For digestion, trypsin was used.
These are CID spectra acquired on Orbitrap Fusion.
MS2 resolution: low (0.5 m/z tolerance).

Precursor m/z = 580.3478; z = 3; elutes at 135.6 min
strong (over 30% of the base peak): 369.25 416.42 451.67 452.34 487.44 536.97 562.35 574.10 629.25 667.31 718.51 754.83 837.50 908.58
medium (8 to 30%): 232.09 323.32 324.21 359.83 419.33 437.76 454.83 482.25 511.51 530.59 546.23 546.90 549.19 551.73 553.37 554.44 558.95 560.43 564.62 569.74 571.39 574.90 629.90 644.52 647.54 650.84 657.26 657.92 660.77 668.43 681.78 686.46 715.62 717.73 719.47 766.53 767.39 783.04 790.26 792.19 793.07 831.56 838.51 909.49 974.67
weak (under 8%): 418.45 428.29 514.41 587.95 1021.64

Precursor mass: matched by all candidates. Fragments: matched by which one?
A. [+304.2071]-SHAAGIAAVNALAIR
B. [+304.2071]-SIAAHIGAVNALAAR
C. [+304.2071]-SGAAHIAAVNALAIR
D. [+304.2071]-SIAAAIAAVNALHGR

Best fit: D

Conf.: very strong, 99%
Identified fragments: 451.67 -> b7²⁺ | 718.51 -> b5 | 667.31 -> y6 | 487.44 -> b8²⁺ | 629.25 -> b11²⁺ | 754.83 -> b13²⁺ | 908.58 -> y9 | 369.25 -> y3 | 837.50 -> y8 | 536.97 -> b9²⁺ | 766.53 -> y7 | 482.25 -> y4 | 647.54 -> b4 | 909.49 -> y9 M+1 | 719.47 -> b5 M+1 | 838.51 -> y8 M+1 | 553.37 -> y5 | 454.83 -> y9²⁺ | 419.33 -> y8²⁺ | 767.39 -> y7 M+1 | 831.56 -> b6 | 668.43 -> y6 M+1 | 232.09 -> y2 | 546.90 -> y11²⁺ | 511.51 -> y10²⁺ | 783.04 -> b14²⁺ | 1021.64 -> y10